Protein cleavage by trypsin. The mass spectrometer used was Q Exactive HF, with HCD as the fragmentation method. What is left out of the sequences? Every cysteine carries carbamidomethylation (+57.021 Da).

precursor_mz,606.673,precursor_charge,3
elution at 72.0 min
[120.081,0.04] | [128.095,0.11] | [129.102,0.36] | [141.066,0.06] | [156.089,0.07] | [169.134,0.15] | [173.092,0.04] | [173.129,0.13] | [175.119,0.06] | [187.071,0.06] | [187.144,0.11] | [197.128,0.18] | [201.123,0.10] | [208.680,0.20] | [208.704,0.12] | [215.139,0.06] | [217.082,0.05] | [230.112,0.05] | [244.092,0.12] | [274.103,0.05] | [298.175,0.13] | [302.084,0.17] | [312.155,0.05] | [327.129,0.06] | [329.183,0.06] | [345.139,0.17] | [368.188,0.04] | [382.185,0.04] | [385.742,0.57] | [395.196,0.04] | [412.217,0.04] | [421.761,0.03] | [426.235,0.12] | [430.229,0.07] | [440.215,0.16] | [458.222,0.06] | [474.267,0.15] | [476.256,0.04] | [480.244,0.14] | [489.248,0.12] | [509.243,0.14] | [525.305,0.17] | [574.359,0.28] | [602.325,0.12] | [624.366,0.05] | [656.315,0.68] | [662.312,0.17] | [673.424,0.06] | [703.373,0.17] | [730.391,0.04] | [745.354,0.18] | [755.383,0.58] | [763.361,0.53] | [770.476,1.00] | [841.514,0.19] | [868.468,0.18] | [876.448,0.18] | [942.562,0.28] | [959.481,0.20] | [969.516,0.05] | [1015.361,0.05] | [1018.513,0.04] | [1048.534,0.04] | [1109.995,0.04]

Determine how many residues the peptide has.
The peptide is 17 residues long.

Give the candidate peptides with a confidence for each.
KFEAGETITAPVTQVVK, secure, 99%

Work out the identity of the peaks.
imm. F = 120.081 | y1-H2O = 129.102 | internal PV-CO = 169.134 | internal TA = 173.092 | y3(2+) = 173.129 | internal GE = 187.071 | internal TI-CO = 187.144 | internal PV = 197.128 | internal VT = 201.123 | internal TI = 215.139 | b4-NH3(2+) = 230.112 | internal PVT = 298.175 | internal VTQ = 329.183 | b7(2+) = 382.185 | y7(2+) = 385.742 | internal PVTQ = 426.235 | b4 = 476.256 | b9-H2O(2+) = 480.244 | b9(2+) = 489.248 | internal PVTQV = 525.305 | y5 = 574.359 | b6 = 662.312 | y6 = 673.424 | b7-H2O = 745.354 | b7 = 763.361 | y7 = 770.476 | y8 = 841.514 | b8 = 876.448 | y9 = 942.562 | b9-H2O = 959.481 | b10 = 1048.534

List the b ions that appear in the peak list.
b4, b6, b7, b8, b9 and b10.